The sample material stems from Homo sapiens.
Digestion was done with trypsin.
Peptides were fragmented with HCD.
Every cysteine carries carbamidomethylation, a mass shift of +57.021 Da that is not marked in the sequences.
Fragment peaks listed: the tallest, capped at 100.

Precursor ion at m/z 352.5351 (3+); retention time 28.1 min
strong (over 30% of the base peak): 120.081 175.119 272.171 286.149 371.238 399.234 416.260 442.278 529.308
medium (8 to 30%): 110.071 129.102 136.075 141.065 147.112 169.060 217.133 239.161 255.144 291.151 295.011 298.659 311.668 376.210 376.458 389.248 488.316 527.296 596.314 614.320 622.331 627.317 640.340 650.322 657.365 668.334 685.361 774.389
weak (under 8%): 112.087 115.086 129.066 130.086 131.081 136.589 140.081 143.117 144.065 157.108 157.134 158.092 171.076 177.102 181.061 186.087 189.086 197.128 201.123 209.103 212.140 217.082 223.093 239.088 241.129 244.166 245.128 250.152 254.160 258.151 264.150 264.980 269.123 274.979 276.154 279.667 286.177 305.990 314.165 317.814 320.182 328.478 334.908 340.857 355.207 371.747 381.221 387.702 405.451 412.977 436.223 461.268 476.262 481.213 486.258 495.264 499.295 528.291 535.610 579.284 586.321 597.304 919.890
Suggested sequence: RELQSAVPR
Confidence: very strong
Chemical formula: C44H78N16O14; Precursor error: -4.6 ppm; Matched intensity: 52%; Precursor neutral mass: 1054.583 Da
Peak labels: 112.087 R-17 immonium; 136.589 y2(2+); 157.108 y1-18; 158.092 y1-17; 175.119 y1; 197.128 internal-VP; 254.160 y2-18; 255.144 y2-17; 264.150 b4(2+); 269.123 b2-17; 272.171 y2; 286.149 b2; 298.659 b5-18(2+); 320.182 y6-18(2+); 371.238 y3; 381.221 b3-18; 399.234 b3; 442.278 y4; 499.295 a4; 527.296 b4; 529.308 y5; 596.314 b5-18; 614.320 b5; 640.340 y6-17; 657.365 y6; 668.334 b6-17; 685.361 b6